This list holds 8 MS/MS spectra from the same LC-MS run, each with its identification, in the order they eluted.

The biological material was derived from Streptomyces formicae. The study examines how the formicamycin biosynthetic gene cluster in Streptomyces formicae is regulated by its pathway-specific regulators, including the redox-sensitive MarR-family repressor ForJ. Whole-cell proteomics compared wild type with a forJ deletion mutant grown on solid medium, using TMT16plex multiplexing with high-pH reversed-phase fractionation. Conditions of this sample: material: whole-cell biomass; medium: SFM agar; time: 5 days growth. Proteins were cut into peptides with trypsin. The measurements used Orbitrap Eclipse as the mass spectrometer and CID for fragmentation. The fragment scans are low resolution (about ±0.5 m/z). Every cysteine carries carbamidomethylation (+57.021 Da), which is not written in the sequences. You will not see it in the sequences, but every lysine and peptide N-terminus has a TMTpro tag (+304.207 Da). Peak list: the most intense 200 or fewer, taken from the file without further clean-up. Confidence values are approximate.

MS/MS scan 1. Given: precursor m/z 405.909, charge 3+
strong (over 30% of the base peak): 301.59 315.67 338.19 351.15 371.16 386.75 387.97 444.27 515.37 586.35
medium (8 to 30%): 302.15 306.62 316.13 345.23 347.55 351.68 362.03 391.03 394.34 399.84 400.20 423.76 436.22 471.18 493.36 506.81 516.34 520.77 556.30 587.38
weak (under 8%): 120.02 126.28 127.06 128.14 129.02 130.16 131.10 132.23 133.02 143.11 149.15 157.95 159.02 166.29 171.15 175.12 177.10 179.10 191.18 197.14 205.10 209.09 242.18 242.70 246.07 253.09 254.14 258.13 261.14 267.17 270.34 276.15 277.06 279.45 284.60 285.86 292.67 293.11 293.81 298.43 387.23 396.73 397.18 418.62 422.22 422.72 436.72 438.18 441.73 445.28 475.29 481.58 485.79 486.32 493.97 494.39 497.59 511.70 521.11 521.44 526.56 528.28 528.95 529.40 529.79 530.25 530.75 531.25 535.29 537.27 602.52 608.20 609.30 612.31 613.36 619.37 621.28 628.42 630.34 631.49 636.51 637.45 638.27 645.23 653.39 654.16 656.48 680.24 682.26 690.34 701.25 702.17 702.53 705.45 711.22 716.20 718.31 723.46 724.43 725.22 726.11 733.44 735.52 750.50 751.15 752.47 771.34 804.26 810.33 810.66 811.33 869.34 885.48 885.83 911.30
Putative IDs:
1. TSHAAVVAR [high]
Identified fragments:
| m/z | ion |
|---|---|
| 175.12 | y1 |
| 246.07 | y2 |
| 258.13 | y5²⁺ |
| 293.81 | y6²⁺ |
| 315.67 | b3²⁺ |
| 345.23 | y3 |
| 351.15 | b4²⁺ |
| 362.03 | y7²⁺ |
| 386.75 | b5²⁺ |
| 400.20 | prec-H2O³⁺ |
| 436.22 | b6²⁺ |
| 444.27 | y4 |
| 445.28 | y4 13C |
| 475.29 | b2-H2O |
| 485.79 | b7²⁺ |
| 493.36 | b2 |
| 515.37 | y5 |
| 516.34 | y5 13C |
| 521.44 | b8²⁺ |
| 586.35 | y6 |
| 587.38 | y6 13C |
| 630.34 | b3 |
| 631.49 | b3 13C |

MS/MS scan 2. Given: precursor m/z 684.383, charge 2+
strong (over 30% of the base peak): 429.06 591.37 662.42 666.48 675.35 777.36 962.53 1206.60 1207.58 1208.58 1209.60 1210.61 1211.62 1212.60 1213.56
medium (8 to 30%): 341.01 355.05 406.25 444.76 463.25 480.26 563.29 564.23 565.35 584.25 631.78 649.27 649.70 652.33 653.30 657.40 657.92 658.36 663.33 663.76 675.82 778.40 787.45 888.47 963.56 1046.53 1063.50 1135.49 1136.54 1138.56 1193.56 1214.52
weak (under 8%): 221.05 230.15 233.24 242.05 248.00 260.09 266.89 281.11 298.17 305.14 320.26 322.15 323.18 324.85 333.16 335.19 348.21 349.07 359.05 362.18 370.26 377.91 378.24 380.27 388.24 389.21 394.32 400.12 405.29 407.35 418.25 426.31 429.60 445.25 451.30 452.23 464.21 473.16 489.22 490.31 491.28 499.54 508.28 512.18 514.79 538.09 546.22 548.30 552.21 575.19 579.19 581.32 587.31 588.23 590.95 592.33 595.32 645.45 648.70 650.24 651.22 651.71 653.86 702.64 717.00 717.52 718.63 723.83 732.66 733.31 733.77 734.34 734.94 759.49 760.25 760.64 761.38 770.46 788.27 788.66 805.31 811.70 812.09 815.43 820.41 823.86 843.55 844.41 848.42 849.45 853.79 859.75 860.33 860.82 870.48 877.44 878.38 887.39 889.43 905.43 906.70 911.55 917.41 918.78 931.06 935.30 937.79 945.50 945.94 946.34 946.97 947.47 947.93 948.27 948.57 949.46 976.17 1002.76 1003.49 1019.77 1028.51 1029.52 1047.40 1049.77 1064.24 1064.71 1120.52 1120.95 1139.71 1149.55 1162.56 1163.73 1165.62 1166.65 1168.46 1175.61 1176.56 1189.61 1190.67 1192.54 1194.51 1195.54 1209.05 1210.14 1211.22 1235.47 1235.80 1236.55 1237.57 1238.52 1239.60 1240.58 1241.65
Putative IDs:
1. TGQPVTGTFR [high]
Identified fragments:
| m/z | ion |
|---|---|
| 305.14 | y2-NH3 |
| 341.01 | y6²⁺ |
| 378.24 | a1 |
| 405.29 | y3-H2O |
| 406.25 | b1 |
| 407.35 | b1 13C |
| 445.25 | b2-H2O |
| 463.25 | b2 |
| 464.21 | b2 13C |
| 480.26 | y4 |
| 563.29 | a3 |
| 564.23 | y5-NH3 |
| 581.32 | y5 |
| 591.37 | b3 |
| 592.33 | b3 13C |
| 675.35 | prec-H2O²⁺ |
| 777.36 | y7 |
| 778.40 | y7 13C |
| 787.45 | b5 |
| 788.27 | b5 13C |
| 887.39 | y8-H2O |
| 888.47 | b6 |
| 889.43 | b6 13C |
| 905.43 | y8 |
| 962.53 | y9 |
| 963.56 | y9 13C |
| 1028.51 | b8-H2O |
| 1046.53 | b8 |
| 1047.40 | b8 13C |
| 1165.62 | a9 |
| 1175.61 | b9-H2O |
| 1193.56 | b9 |
| 1194.51 | b9 13C |

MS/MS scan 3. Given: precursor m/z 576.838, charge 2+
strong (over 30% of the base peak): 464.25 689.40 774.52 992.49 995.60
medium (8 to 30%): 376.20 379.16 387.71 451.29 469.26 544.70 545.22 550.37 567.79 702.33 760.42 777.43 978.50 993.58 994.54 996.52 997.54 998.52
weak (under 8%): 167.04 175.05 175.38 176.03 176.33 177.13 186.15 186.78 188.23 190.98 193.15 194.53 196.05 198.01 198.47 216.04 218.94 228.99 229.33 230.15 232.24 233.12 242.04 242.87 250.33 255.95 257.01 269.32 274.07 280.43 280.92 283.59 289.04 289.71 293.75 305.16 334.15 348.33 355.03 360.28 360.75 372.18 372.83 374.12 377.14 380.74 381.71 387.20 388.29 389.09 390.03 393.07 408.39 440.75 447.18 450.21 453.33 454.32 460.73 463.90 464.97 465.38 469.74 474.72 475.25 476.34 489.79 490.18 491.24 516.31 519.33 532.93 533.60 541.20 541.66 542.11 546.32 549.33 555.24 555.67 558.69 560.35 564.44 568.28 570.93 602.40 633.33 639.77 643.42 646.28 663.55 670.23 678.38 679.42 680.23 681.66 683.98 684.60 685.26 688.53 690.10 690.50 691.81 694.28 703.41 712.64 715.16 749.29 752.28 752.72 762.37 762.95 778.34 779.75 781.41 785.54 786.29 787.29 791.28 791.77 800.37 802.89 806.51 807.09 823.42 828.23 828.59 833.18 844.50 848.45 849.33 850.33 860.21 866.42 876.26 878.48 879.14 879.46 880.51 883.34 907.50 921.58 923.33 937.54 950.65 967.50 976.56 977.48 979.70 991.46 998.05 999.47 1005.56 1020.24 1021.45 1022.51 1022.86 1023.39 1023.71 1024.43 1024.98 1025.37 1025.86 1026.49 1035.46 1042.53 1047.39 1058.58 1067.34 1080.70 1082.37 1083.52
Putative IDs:
1. AVVDAFAR [high]
Identified fragments:
| m/z | ion |
|---|---|
| 376.20 | b1 |
| 377.14 | b1 13C |
| 464.25 | y4 |
| 475.25 | b2 |
| 476.34 | b2 13C |
| 567.79 | prec-H2O²⁺ |
| 678.38 | y6 |
| 679.42 | y6 13C |
| 689.40 | b4 |
| 760.42 | b5 |
| 777.43 | y7 |
| 778.34 | y7 13C |
| 879.46 | a6 |
| 907.50 | b6 |
| 978.50 | b7 |
| 979.70 | b7 13C |

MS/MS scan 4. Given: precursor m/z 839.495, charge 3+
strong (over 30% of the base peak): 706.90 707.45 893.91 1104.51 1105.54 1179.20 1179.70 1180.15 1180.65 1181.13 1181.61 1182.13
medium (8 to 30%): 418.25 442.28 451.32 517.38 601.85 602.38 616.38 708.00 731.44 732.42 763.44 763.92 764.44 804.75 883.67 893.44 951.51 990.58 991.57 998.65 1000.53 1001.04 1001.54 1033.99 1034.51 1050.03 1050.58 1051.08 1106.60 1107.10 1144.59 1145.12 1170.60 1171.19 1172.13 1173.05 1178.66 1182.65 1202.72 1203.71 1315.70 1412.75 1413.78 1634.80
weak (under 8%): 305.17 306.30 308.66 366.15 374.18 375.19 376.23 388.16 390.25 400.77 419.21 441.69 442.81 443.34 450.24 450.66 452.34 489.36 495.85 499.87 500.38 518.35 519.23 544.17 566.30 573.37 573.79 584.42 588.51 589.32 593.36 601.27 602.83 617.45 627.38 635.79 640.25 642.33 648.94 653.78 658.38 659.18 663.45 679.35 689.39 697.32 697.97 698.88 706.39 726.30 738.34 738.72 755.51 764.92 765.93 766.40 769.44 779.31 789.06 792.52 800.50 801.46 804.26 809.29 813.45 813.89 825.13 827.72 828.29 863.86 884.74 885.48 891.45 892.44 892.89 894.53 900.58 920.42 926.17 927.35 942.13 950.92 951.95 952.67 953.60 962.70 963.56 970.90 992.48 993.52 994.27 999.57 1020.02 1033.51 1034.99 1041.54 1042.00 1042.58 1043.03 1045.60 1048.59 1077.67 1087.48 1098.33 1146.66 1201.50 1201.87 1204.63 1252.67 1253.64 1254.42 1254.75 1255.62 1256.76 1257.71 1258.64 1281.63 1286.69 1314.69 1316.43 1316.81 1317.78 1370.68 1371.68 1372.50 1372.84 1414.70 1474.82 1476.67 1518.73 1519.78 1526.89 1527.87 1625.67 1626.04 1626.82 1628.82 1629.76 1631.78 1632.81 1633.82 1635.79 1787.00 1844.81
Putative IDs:
1. LVVDCVNPLGFDKK [high]
Identified fragments:
| m/z | ion |
|---|---|
| 390.25 | a1 |
| 418.25 | b1 |
| 419.21 | b1 13C |
| 442.28 | y2²⁺ |
| 451.32 | y1 |
| 452.34 | y1 13C |
| 489.36 | a2 |
| 517.38 | b2 |
| 518.35 | b2 13C |
| 601.27 | b8²⁺ |
| 616.38 | b3 |
| 617.45 | b3 13C |
| 706.90 | y7²⁺ |
| 731.44 | b4 |
| 732.42 | b4 13C |
| 764.44 | y8²⁺ |
| 813.45 | y9²⁺ |
| 883.67 | y2 |
| 884.74 | y2 13C |
| 891.45 | b5 |
| 893.91 | y10²⁺ |
| 951.51 | y11²⁺ |
| 990.58 | b6 |
| 998.65 | y3 |
| 999.57 | y3 13C |
| 1001.04 | y12²⁺ |
| 1033.99 | b13²⁺ |
| 1050.58 | y13²⁺ |
| 1104.51 | b7 |
| 1105.54 | b7 13C |
| 1202.72 | y5 |
| 1203.71 | y5 13C |
| 1314.69 | b9 |
| 1315.70 | y6 |
| 1371.68 | b10 |
| 1372.50 | b10 13C |
| 1412.75 | y7 |
| 1526.89 | y8 |
| 1633.82 | b12 |

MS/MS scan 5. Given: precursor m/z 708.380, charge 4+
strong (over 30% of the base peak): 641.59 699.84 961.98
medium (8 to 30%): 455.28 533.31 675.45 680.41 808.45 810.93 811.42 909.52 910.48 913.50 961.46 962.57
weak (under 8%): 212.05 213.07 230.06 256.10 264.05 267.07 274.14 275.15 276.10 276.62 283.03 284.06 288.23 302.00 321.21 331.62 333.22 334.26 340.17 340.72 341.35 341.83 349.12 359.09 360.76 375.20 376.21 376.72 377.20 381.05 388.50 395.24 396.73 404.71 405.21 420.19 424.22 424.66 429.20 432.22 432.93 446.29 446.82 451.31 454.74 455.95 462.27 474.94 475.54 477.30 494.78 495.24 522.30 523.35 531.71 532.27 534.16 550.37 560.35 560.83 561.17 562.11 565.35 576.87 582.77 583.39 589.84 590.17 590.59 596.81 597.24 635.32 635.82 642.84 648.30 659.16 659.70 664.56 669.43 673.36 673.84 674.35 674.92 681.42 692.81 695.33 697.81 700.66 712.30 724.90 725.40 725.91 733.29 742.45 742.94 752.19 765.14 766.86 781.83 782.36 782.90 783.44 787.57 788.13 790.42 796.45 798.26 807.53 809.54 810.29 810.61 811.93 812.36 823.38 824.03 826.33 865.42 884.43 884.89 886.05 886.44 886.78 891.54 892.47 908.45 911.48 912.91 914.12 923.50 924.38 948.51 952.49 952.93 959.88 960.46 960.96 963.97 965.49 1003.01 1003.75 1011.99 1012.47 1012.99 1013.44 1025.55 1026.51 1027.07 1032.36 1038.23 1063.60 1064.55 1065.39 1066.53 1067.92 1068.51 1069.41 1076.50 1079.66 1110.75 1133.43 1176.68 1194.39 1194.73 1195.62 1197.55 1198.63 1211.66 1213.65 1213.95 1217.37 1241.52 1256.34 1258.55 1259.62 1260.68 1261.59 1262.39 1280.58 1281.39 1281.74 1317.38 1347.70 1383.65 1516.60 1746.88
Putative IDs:
1. DLFQTPGFGDTIDFDHIKR [high]
Identified fragments:
| m/z | ion |
|---|---|
| 455.28 | b5²⁺ |
| 533.31 | b2 |
| 534.16 | b2 13C |
| 641.59 | y14³⁺ |
| 675.45 | y15³⁺ |
| 680.41 | b3 |
| 681.42 | b3 13C |
| 724.90 | y9²⁺ |
| 782.36 | y10²⁺ |
| 808.45 | b4 |
| 809.54 | b4 13C |
| 811.42 | y11²⁺ |
| 884.89 | y12²⁺ |
| 891.54 | b5-H2O |
| 909.52 | b5 |
| 910.48 | b5 13C |
| 912.91 | y13²⁺ |
| 961.98 | y14²⁺ |
| 1012.47 | y15²⁺ |

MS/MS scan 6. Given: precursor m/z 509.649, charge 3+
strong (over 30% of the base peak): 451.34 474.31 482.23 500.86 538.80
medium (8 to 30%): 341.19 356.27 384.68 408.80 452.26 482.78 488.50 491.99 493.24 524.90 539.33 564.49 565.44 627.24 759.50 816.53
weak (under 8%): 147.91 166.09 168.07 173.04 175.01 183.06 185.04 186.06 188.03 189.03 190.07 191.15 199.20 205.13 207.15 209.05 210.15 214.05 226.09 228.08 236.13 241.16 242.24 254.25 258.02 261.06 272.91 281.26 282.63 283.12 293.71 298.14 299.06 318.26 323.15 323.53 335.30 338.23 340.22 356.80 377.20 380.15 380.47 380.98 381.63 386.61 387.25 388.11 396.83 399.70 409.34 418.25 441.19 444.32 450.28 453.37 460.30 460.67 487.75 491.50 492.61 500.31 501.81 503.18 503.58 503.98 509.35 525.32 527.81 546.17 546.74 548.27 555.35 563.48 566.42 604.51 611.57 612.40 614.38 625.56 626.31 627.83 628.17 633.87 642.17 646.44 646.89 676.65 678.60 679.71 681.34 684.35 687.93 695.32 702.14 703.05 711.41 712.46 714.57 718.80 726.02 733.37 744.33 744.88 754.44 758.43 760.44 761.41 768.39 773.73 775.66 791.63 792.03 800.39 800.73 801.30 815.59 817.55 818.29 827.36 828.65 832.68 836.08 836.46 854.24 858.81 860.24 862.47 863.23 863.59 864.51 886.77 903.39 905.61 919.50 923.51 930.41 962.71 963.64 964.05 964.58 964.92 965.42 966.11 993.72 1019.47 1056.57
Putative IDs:
1. IPMLGM[+15.9949]IK [high]
Identified fragments:
| m/z | ion |
|---|---|
| 356.27 | y3²⁺ |
| 384.68 | y4²⁺ |
| 408.80 | b5²⁺ |
| 418.25 | b1 |
| 451.34 | y1 |
| 452.26 | y1 13C |
| 482.23 | b6²⁺ |
| 538.80 | b7²⁺ |
| 555.35 | y7²⁺ |
| 564.49 | y2 |
| 565.44 | y2 13C |
| 646.44 | b3 |
| 759.50 | b4 |
| 760.44 | b4 13C |
| 816.53 | b5 |
| 817.55 | b5 13C |
| 963.64 | b6 |

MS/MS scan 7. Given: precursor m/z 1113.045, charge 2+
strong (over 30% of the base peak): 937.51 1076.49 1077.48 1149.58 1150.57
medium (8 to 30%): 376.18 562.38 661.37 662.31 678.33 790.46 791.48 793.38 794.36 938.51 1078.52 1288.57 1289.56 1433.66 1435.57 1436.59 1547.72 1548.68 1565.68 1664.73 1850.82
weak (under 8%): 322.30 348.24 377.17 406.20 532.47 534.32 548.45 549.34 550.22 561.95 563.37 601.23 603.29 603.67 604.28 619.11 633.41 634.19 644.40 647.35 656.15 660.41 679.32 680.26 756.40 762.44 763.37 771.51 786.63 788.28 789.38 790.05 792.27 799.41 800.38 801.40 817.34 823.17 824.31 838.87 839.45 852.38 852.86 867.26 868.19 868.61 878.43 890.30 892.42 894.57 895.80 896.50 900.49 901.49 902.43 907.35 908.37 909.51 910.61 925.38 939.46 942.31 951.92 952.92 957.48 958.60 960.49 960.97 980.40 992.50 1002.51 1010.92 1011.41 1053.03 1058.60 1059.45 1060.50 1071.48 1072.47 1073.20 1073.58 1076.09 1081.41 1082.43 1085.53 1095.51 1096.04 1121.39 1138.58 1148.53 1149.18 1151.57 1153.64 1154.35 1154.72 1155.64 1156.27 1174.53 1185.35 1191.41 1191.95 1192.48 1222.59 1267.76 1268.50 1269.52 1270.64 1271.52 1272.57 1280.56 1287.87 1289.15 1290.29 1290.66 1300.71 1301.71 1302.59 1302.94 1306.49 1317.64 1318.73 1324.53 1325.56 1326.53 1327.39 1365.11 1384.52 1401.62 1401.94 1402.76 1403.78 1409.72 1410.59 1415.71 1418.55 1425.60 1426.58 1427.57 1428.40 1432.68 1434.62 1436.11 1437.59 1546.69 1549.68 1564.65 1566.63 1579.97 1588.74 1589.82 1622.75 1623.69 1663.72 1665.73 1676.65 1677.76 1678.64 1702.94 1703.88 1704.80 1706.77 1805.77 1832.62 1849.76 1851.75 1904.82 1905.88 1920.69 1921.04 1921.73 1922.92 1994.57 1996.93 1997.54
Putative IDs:
1. AWVEFPDPADDEQVFR [high]
Identified fragments:
| m/z | ion |
|---|---|
| 348.24 | a1 |
| 376.18 | b1 |
| 377.17 | b1 13C |
| 549.34 | y4 |
| 550.22 | y4 13C |
| 562.38 | b2 |
| 563.37 | b2 13C |
| 661.37 | b3 |
| 678.33 | y5 |
| 679.32 | y5 13C |
| 790.46 | b4 |
| 791.48 | b4 13C |
| 793.38 | y6 |
| 794.36 | y6 13C |
| 908.37 | y7 |
| 909.51 | a5 |
| 937.51 | b5 |
| 938.51 | b5 13C |
| 1058.60 | y9-H2O |
| 1059.45 | y9-NH3 |
| 1060.50 | y9-NH3 13C |
| 1076.49 | y9 |
| 1149.58 | b7 |
| 1288.57 | y11 |
| 1432.68 | b10 |
| 1435.57 | y12 |
| 1546.69 | y13-H2O |
| 1547.72 | b11 |
| 1564.65 | y13 |
| 1663.72 | y14 |

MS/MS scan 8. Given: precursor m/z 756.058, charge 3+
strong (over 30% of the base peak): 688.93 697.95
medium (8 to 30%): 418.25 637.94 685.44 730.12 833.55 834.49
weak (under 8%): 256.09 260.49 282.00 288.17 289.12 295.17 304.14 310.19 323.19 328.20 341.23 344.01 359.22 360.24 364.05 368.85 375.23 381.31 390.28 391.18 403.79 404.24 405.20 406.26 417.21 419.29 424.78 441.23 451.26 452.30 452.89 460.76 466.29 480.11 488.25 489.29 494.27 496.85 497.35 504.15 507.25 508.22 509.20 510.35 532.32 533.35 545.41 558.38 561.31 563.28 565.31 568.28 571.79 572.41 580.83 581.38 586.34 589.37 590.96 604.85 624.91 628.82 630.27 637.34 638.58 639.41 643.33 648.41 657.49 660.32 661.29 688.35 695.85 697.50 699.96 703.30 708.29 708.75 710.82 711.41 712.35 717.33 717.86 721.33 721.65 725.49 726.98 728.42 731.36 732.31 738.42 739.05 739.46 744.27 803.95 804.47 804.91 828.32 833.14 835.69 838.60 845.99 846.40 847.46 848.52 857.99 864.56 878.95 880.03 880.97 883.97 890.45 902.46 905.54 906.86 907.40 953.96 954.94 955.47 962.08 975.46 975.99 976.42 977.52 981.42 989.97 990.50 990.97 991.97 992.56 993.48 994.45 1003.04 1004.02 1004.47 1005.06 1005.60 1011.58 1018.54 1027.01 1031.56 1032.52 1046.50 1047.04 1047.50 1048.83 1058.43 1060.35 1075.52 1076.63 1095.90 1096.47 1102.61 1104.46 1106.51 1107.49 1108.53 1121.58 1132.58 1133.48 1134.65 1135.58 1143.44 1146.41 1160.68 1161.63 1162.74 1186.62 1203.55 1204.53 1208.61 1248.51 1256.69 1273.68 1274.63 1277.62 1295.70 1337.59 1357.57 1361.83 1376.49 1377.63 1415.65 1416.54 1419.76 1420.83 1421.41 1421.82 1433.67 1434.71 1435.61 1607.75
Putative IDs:
1. VGAGPFPTELFDADGEALR [fairly high]
Identified fragments:
| m/z | ion |
|---|---|
| 359.22 | y3 |
| 360.24 | y3 13C |
| 404.24 | b1 |
| 405.20 | b1 13C |
| 488.25 | y4 |
| 489.29 | y4 13C |
| 571.79 | b9-H2O²⁺ |
| 580.83 | b9²⁺ |
| 589.37 | b4 |
| 637.34 | b10²⁺ |
| 643.33 | y6-NH3 |
| 660.32 | y6 |
| 661.29 | y6 13C |
| 710.82 | b11²⁺ |
| 717.33 | y13²⁺ |
| 803.95 | b13²⁺ |
| 833.55 | b6 |
| 834.49 | b6 13C |
| 846.40 | y8 |
| 993.48 | y9 |